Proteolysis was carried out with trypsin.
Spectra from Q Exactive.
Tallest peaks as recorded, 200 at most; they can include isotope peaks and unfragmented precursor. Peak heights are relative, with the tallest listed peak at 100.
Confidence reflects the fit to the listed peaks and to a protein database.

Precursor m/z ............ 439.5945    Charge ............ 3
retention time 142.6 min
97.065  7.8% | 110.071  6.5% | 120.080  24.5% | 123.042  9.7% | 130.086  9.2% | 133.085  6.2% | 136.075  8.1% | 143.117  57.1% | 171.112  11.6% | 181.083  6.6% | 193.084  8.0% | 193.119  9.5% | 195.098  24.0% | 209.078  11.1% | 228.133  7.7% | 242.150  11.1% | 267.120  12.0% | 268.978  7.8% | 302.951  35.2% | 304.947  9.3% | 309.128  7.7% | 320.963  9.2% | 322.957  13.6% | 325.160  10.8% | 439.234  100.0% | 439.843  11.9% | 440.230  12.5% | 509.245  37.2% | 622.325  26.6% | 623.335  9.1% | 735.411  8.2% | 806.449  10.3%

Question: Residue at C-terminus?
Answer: R = arginine.

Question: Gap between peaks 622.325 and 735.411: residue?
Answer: The distance between the peaks is 113.086, which fits the residue mass of leucine or isoleucine (L/I), 113.084.

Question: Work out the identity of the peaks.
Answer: 509.25 y4, 622.33 y5 +I, 735.41 y6 +L, 806.45 y7 +A, 171.11 b2 +GL, 242.15 b3 +A, 143.12 a2, 228.13 int IN, 136.08 immonium Y

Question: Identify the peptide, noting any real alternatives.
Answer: GLAVGLALINYGR (99%)